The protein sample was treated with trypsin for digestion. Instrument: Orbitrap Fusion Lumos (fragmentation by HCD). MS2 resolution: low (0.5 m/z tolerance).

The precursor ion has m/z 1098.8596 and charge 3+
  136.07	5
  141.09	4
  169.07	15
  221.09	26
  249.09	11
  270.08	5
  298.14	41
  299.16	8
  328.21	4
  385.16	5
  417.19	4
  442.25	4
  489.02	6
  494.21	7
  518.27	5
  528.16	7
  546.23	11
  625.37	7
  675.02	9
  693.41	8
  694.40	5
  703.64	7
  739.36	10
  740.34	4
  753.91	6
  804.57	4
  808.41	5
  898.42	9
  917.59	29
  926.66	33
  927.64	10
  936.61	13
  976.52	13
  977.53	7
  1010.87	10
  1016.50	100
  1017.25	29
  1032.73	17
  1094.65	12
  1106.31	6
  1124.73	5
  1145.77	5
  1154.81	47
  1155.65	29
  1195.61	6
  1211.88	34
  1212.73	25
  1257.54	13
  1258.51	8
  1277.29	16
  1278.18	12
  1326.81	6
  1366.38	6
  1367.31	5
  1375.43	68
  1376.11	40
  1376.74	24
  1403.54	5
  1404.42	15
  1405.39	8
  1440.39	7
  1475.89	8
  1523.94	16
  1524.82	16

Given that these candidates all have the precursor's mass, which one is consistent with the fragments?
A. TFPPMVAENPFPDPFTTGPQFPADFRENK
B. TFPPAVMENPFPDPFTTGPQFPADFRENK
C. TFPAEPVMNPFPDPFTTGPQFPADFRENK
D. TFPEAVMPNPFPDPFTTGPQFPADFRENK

C, which is TFPAEPVMNPFPDPFTTGPQFPADFRENK.

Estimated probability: 99%
Identified fragments: 693.41: y5+ | 808.41: y6+ | 976.52: y8+ | 489.02: y8++ | 675.02: y11++ | 703.64: y12++ | 753.91: y13++ | 804.57: y14++ | 926.66: y16++ | 1032.73: y18++ | 1106.31: y19++ | 1154.81: y20++ | 1211.88: y21++ | 1277.29: y22++ | 1326.81: y23++ | 1523.94: y27++ | 1016.50: y27+++ | 249.09: b2+ | 417.19: b4+ | 1145.77: y20-H2O++ | 328.21: b3-H2O+ | 625.37: b6-H2O+ | 936.61: b17-H2O++ | 221.09: a2+ | 518.27: a5+ | 546.23: y4+ or b5+ | 917.59: y16-H2O++ or y24+++ | 1375.43: y24++ or b25++ | 977.53: y8+ isotope